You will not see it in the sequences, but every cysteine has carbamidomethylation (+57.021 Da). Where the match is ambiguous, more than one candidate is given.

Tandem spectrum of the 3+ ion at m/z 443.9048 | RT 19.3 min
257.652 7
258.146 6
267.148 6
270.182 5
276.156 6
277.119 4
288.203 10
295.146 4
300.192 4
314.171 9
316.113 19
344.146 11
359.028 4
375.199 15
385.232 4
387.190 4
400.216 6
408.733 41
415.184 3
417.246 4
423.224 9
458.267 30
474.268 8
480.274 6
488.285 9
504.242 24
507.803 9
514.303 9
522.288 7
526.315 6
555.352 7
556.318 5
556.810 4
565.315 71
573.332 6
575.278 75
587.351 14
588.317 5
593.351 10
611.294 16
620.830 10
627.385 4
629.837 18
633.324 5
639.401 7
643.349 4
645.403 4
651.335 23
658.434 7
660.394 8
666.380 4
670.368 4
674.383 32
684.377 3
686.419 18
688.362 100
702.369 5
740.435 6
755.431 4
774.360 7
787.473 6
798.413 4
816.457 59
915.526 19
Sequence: AEDVVKLAEEAR
Estimated confidence: 99%
Modified residues: none | Chemical formula: C56H96N16O21 | Monoisotopic mass: 1328.6936 Da | Error: -0.8 ppm | Share of listed intensity explained: 61% | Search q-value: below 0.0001 | Measured neutral mass: 1328.693 Da | Order not shown by the fragments: E10-R12
Identified fragments: 375.199 [y3] | 504.242 [y4] | 575.278 [y5] | 688.362 [y6] | 816.457 [y7] | 408.733 [y7++] | 915.526 [y8] | 458.267 [y8++] | 507.803 [y9++] | 565.315 [y10++] | 629.837 [y11++] | 316.113 [b3] | 415.184 [b4] | 755.431 [b7] | 400.216 [y7-NH3++] | 620.830 [y11-H2O++] | 387.190 [a4] | 314.171 [internal DVV] | 344.146 [internal EDV]

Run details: The biological material was derived from Myxococcus xanthus. Conditions of this sample: material: cells; treatment: biotin 100 µM and cephalexin 35 µg/ml; time: 4 h; medium: 1% CTT liquid medium; extract: streptavidin enrichment of biotinylated proteins, on-bead tryptic digest. Digested with trypsin. Recorded with HCD fragmentation (instrument: Orbitrap Exploris 480).